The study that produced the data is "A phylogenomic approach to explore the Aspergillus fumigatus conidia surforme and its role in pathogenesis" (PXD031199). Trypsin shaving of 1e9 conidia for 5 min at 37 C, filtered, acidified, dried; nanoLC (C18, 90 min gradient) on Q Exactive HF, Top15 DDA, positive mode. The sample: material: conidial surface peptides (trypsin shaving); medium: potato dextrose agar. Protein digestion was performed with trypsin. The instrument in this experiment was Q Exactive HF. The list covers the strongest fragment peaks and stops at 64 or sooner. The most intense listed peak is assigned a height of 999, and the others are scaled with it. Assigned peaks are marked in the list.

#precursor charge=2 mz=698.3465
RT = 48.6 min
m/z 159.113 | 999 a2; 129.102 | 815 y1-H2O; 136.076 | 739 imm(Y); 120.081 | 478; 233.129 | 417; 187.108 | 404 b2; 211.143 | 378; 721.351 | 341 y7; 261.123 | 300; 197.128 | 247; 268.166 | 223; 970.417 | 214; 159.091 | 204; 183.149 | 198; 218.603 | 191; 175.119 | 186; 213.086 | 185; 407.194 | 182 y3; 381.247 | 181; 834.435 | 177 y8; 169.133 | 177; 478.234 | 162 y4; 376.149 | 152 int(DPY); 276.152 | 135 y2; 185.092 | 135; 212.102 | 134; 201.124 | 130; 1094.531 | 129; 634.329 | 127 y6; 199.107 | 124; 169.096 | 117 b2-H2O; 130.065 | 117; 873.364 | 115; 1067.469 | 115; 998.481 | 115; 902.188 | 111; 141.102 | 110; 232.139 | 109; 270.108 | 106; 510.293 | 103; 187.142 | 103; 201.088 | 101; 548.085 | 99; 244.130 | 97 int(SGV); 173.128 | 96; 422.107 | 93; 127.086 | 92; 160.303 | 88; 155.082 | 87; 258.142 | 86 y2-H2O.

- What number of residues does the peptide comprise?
  13 residues long.

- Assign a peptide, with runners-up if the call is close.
  SVDPYLSGVAMEK (prob. 99%)

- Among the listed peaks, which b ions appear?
  b2.

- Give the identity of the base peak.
  At m/z 159.113: a2, corresponding to the first 2 residues (SV), charge 1+, minus CO.

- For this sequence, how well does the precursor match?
  The error is +2.3 ppm, given a calculated m/z of 698.3449.

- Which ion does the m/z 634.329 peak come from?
  The peak at m/z 634.329 is the ion y6, which here means the last 6 residues (GVAMEK), charge 1+.